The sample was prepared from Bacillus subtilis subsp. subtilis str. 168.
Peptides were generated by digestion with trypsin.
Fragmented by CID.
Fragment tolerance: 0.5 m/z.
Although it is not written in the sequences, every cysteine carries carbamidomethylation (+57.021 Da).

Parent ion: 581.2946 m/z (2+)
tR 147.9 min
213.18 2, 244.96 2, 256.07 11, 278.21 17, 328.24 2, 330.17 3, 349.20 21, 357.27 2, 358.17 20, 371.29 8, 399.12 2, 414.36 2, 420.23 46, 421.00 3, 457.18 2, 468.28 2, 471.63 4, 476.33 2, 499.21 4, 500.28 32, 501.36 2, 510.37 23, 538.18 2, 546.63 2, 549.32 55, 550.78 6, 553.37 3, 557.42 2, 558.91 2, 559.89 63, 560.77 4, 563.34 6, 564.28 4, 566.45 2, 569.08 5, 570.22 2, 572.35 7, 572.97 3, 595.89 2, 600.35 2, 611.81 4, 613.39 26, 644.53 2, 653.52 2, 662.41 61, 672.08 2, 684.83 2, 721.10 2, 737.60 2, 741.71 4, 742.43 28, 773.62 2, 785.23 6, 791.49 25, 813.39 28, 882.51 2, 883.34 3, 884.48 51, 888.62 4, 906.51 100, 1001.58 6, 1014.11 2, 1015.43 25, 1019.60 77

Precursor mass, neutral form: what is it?
It comes to 1160.575 Da, via (m/z − 1.00728) × 2.

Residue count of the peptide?
It contains 10 residues.

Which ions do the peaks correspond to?
278.21 y2 +MK
349.20 y3 +A
420.23 y4 +A
549.32 y5 +E
662.41 y6 +I
791.49 y7 +E
906.51 y8 +D
1019.60 y9 +I
510.37 y9 2+
256.07 b2 +[Carbamyl]-VI
371.29 b3 +D
500.28 b4 +E
613.39 b5 +I
742.43 b6 +E
813.39 b7 +A
884.48 b8 +A
1015.43 b9 +M
1001.58 y9-H2O
572.35 precursor-H2O 2+
501.36 b4 M+1

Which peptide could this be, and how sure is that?
[Carbamyl]-VIDEIEAAMK, probability 0.90